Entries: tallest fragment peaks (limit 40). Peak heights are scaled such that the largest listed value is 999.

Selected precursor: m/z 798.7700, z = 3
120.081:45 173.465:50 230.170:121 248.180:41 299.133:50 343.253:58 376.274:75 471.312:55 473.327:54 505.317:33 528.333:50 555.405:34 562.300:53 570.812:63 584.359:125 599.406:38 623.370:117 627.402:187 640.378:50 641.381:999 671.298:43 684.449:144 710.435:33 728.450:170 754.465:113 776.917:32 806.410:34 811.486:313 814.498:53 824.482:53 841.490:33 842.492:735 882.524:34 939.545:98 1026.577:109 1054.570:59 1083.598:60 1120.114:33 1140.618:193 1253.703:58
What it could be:
1. [TMT6plex]-LQGVTNPSGGLSDGAGLGE[Dehydrated]PK[TMT6plex] - very likely, 90%
Modified residues: a TMT 6/10/11-plex tag on the N-terminus, dehydration on E19 and a TMT 6/10/11-plex tag on K21 | Monoisotopic mass: 2393.2956 Da | Share of listed intensity explained: 87% | From protein: Glucoamylase (CTHT_0002240, G0RZA2) | Location: 155-175 | Neutral mass: 2393.288 Da | Stretches of unproven order: D13-G14
Labelled peaks: y1 (376.274), y2 (473.327), y3 (584.359), y4 (641.381), y5 (754.465), y6 (811.486), y7 (882.524), y9 (1054.570), y15^2+ (776.917), b1 (343.253), b2 (471.312), b3 (528.333), b4 (627.402), b5 (728.450), b6 (842.492), b7 (939.545), b8 (1026.577), b9 (1083.598), b10 (1140.618), b11 (1253.703), y4-H2O (623.370), y10-H2O^2+ (562.300), b5-H2O (710.435), b6-H2O (824.482), a4 (599.406), a6 (814.498), internal NPS (299.133), whole tag (230.170)

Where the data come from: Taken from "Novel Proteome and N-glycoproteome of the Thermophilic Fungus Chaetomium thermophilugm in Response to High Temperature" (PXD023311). Biological source: Thermochaetoides thermophila. Recorded for this sample: strain: CGMCC 3.17990; material: mycelium; medium: CCM medium; time: 3 days growth; temperature: 30, 50 and 55 °C mixed in one TMT set; fraction: 13. The peptides result from digestion with trypsin. Instrument used: Q Exactive Plus. Fragmentation used: HCD.